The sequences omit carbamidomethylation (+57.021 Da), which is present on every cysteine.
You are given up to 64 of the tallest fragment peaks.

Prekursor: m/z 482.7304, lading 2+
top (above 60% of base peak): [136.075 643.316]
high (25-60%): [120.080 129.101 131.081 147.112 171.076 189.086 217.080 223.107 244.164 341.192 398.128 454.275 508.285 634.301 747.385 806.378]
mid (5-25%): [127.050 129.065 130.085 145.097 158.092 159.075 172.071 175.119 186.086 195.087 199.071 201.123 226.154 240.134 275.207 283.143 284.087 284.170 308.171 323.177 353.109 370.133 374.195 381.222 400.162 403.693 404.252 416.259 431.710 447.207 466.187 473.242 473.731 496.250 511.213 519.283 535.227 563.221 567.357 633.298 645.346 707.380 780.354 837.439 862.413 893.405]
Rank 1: ASYFDHPK
Match confidence: almost certain
Other possibilities: none
Modifications: none | Chemical formula: C45H61N11O13 | Calculated monoisotopic mass: 963.4450 Da | Precursor mass error: +1.3 ppm | Share of listed intensity explained: 36% | Protein's organism: Caenorhabditis elegans
Identified fragments: immonium Y (136.08); y5 (643.32); y1-H2O (129.10); y6 (806.38); y2 (244.16); y1 (147.11); immonium F (120.08); a2 (131.08); y6^2 (403.69); b2 (159.08); y7 (893.41); y4 (496.25); y3 (381.22); y1-NH3 (130.09); int. YFDH (563.22); int. FDH (400.16); y7^2 (447.21); y2-H2O (226.15)

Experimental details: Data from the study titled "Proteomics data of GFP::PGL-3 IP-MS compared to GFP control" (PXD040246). Taxon: Caenorhabditis elegans. Recorded for this sample: material: embryos; treatment: heat stress (26 °C); extract: GFP-Trap immunoprecipitation. Peptides were generated by digestion with trypsin. Instrument and fragmentation method: Orbitrap Exploris 480, HCD.